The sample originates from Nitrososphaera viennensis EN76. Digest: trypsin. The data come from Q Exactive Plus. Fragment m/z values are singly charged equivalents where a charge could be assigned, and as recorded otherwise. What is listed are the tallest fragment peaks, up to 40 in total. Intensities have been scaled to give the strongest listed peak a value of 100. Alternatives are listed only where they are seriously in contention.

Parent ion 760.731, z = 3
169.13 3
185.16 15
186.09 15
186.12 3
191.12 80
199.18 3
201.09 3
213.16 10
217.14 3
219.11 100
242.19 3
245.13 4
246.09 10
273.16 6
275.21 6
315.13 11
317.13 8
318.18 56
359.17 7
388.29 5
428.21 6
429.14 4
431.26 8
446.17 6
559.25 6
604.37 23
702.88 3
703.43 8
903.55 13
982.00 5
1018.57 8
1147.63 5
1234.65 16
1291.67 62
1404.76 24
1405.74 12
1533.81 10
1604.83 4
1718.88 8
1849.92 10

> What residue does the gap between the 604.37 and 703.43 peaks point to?
The spacing of 99.06 matches valine (V), whose residue mass is 99.07.

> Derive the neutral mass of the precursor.
2279.171 Da, i.e. (m/z − 1.00728) × 3.

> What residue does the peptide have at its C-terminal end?
K (lysine).

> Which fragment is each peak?
y2 (275.21), y3 (388.29), y5 (604.37), y6 (703.43), y8 (903.55), y9 (1018.57), y10 (1147.63), y11 (1234.65), y12 (1291.67), y13 (1404.76), y13(2+) (702.88), y14 (1533.81), y15 (1604.83), y16 (1718.88), y17 (1849.92), y18(2+) (982.00), b2 (219.11), b3 (318.18), b4 (431.26), a2 (191.12), internal-VL-28 (185.16), internal-NA (186.09), internal-AE (201.09), internal-VL (213.16), internal-LM-28 (217.14), internal-LK (242.19), internal-LM (245.13), internal-MN (246.09), internal-NAE (315.13), internal-MNA (317.13), internal-LMN (359.17), internal-NAEL (428.21), internal-MNAE (446.17)

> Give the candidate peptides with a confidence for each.
AFVLMNAELGSEDSLVSELKK
ID confidence: very strong

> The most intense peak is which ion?
The m/z 219.11 peak is b2, meaning the first 2 residues (AF), charge 1+.